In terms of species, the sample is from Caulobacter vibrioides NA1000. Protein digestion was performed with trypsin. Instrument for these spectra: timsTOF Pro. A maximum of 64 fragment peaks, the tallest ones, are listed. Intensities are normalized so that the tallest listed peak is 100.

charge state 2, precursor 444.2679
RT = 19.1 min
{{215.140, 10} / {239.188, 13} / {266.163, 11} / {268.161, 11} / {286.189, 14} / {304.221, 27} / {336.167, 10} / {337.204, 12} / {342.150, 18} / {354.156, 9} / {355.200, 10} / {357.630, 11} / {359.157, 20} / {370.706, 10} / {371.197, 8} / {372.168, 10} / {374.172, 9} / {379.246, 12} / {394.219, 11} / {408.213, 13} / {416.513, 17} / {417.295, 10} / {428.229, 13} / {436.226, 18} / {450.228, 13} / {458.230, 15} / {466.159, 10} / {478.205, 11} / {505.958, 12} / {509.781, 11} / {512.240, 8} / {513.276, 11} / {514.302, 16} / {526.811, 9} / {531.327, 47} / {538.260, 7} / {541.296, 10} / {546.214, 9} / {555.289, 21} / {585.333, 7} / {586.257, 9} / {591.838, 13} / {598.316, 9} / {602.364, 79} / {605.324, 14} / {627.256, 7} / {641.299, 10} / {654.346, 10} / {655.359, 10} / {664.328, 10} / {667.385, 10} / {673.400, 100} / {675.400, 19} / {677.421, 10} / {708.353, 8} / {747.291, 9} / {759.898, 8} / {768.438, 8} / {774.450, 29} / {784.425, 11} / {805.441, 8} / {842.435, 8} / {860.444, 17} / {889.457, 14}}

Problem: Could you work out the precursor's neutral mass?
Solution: M = (m/z − 1.00728) × 2 = 886.521 Da.

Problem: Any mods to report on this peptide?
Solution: No reportable modification.

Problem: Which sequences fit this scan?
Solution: LTAADLKR [99%]

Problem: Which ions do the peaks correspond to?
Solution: y4 at 531.327 | y5 at 602.364 | y6 at 673.400 | y6^2 at 337.204 | y7 at 774.450 | b2 at 215.140 | y2-NH3 at 286.189 | y4-NH3 at 514.302 | int. TAAD at 359.157 | int. AADL at 371.197

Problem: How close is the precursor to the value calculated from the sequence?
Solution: The calculated value is m/z 444.2691, and the resulting error is -2.7 ppm.

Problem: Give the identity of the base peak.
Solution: Peak at m/z 673.400, assigned y6: the last 6 residues (AADLKR), charge 1+.

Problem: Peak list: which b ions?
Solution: b2.

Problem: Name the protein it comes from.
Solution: UPF0246 protein CCNA_03496 (CCNA_03496, B8H5B6), residues 41 to 48.